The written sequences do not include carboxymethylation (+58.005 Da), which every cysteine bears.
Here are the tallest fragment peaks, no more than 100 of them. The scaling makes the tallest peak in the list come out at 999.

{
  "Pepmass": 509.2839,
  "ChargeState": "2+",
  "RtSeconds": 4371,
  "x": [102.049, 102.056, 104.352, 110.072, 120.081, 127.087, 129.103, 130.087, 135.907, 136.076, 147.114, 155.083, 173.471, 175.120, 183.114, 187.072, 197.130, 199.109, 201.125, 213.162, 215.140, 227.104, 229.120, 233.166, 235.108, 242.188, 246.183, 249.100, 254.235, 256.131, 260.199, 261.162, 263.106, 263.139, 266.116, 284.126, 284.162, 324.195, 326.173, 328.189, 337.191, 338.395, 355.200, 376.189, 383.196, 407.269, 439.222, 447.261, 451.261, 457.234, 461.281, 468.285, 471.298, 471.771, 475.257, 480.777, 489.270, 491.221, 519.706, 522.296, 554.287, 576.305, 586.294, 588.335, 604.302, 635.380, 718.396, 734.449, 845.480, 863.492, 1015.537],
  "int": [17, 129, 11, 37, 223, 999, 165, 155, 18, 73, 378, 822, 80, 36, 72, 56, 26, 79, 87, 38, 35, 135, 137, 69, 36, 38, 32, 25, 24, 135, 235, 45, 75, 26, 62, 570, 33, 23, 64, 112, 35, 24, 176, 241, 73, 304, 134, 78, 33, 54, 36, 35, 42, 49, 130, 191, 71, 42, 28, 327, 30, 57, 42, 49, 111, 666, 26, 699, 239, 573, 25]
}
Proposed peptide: GPEVLDFIK - very strong
PTMs: none; Chemical formula: C48H76N10O14; Theoretical neutral mass: 1016.5542 Da; Precursor error: -1.0 ppm; Bonds covered: 8 of 8; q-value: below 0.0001; Protein match: Tyrosine-protein kinase ZAP-70 (Zap70, P43404); Protein positions: 544-552; Neutral mass: 1016.553 Da
Peak assignments: 102.056 imm E, 120.081 imm F, 127.087 a2, 129.103 y1-H2O, 130.087 y1-NH3, 147.114 y1, 155.083 b2, 199.109 int. PE-CO, 201.125 int. EV-CO, 213.162 int. VL, 227.104 int. PE, 229.120 int. EV, 233.166 int. FI-CO, 235.108 int. DF-CO, 242.188 y2-H2O, 256.131 a3, 260.199 y2, 261.162 int. FI, 263.106 int. DF, 266.116 b3-H2O, 284.126 b3, 326.173 int. PEV, 328.189 int. VLD, 355.200 a4, 376.189 int. LDF, 383.196 b4, 407.269 y3, 457.234 int. EVLD, 471.771 y8-H2O²⁺, 475.257 int. VLDF, 480.777 y8²⁺, 522.296 y4, 554.287 int. PEVLD, 635.380 y5, 734.449 y6, 845.480 y7-H2O, 863.492 y7

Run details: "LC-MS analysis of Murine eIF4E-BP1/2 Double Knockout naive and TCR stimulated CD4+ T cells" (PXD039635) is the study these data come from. The specimen is from Mus musculus. Sample details: material: CD4+ T cells. Cleavage enzyme: trypsin. The peptides were measured on Orbitrap Fusion.